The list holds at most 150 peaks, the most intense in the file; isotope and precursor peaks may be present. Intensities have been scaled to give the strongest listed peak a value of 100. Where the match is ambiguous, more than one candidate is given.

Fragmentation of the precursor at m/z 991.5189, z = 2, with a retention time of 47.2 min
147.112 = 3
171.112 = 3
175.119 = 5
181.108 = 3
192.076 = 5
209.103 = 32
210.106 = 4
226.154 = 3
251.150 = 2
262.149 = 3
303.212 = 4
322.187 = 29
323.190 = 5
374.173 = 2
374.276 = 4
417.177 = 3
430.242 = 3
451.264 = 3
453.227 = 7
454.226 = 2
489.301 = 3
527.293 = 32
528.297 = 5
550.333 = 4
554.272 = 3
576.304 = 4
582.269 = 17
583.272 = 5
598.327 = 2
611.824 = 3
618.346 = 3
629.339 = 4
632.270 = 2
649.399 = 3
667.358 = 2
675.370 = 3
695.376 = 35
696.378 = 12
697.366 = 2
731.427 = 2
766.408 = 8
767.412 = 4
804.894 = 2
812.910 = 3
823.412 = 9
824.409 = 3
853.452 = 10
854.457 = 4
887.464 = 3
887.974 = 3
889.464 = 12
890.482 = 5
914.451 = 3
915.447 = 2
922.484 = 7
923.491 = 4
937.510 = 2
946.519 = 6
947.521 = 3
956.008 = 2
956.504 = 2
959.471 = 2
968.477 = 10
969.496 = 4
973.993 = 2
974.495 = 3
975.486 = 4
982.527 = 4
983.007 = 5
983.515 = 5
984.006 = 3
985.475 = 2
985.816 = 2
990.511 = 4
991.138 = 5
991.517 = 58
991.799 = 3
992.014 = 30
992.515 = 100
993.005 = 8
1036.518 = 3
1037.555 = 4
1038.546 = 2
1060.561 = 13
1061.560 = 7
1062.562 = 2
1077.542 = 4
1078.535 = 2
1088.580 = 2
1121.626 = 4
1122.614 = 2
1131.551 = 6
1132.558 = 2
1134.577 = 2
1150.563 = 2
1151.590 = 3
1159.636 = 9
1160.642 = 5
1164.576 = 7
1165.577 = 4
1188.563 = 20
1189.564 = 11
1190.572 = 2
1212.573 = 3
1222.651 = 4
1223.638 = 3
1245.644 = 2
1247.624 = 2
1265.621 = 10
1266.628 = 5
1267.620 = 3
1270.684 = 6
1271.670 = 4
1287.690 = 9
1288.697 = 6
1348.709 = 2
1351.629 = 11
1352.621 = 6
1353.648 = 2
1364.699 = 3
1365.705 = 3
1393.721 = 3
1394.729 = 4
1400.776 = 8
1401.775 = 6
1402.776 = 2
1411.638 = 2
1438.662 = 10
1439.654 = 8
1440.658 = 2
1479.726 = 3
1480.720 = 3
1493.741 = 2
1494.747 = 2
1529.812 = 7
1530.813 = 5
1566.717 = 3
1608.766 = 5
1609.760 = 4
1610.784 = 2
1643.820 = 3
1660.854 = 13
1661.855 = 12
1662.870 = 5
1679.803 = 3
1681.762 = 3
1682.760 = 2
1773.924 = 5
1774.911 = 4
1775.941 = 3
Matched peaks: 147.112 y1 | 374.276 y3 | 489.301 y4 | 618.346 y5 | 731.427 y6 | 946.519 y9 | 1060.561 y10 | 1159.636 y11 | 1287.690 y12 | 1400.776 y13 | 1529.812 y14 | 1660.854 y15 | 1773.924 y16 | 887.464 y16++ | 956.008 y17++ | 209.103 b2 | 322.187 b3 | 453.227 b4 | 582.269 b5 | 823.412 b7 | 922.484 b8 | 1036.518 b9 | 1150.563 b11 | 1364.699 b13 | 1493.741 b14 | 1608.766 b15 | 804.894 b15++ | 1643.820 y15-NH3 | 181.108 a2 | 554.272 a5 | 982.527 parent-H2O++ | 983.007 parent-NH3++ | 991.517 parent++ | 251.150 int(HI) | 374.173 int(IME) | 210.106 b2 isotope | 323.190 b3 isotope | 454.226 b4 isotope | 583.272 b5 isotope | 824.409 b7 isotope | 923.491 b8 isotope | 947.521 y9 isotope | 956.504 y17++ isotope | 983.515 parent-NH3++ isotope | 992.014 parent++ isotope | 1061.560 y10 isotope | 1062.562 y10 2nd isotope | 1160.642 y11 isotope | 1288.697 y12 isotope | 1365.705 b13 isotope | 1401.775 y13 isotope | 1402.776 y13 2nd isotope | 1494.747 b14 isotope | 1530.813 y14 isotope | 1609.760 b15 isotope | 1661.855 y15 isotope | 1662.870 y15 2nd isotope
Suggested sequence: AHIMEIQVNGGTIEDKVK, probability 99%
Mods: none
Monoisotopic mass: 1981.0303 Da
Error: -3.5 ppm
Share of listed intensity explained: 43%
Bonds covered: 15 of 17
From protein: 60S ribosomal protein L3 (A0A7M7HF12)
Protein's organism: Nasonia vitripennis
Measured neutral mass: 1981.023 Da
Probable second peptide in the scan: VAMDQSYGYDSAPAPPASR, charge 2, m/z 991.95; its peaks: 171.112 b2 | 175.119 y1 | 262.149 y2 | 417.177 b4 | 430.242 y4 | 527.293 y5 | 598.327 y6 | 632.270 b6 | 853.452 y9 | 968.477 y10 | 1188.563 y12 | 1351.629 y13 | 1438.662 y14 | 1566.717 y15

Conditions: The sample was sourced from Nasonia vitripennis. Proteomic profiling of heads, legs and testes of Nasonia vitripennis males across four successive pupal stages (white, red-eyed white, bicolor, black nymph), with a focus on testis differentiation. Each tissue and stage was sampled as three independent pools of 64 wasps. The peptides come from proteins digested with trypsin. The measurements were made on Q Exactive HF.